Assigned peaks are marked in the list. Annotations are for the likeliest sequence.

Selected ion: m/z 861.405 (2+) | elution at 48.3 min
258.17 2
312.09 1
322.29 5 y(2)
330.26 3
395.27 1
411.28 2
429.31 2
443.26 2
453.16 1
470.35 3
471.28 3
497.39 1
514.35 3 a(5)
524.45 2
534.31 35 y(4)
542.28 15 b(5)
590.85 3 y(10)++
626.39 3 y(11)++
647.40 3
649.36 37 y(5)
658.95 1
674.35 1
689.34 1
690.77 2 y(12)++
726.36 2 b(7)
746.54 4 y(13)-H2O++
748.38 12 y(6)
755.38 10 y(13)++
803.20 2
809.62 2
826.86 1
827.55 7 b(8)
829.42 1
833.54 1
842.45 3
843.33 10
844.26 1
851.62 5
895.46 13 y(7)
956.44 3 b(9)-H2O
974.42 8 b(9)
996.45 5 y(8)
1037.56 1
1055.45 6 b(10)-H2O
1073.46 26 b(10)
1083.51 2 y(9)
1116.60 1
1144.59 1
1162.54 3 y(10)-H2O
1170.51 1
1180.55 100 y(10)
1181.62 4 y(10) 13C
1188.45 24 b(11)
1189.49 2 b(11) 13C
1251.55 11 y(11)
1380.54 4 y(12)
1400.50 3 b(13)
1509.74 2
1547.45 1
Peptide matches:
#1 VIEEAPSTFVDPDM(+15.99)R 99%
Elemental formula: C74H116N18O27S | Matched intensity: 85% | Bond coverage: 11 of 14

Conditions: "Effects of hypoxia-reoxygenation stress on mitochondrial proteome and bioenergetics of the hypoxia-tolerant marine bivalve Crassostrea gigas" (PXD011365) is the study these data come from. The material is from Magallana gigas. Experimental condition: material: gill mitochondria. The peptides come from proteins digested with trypsin. Ions fragmented via CID. Expect fragment mass errors of up to 0.5 m/z.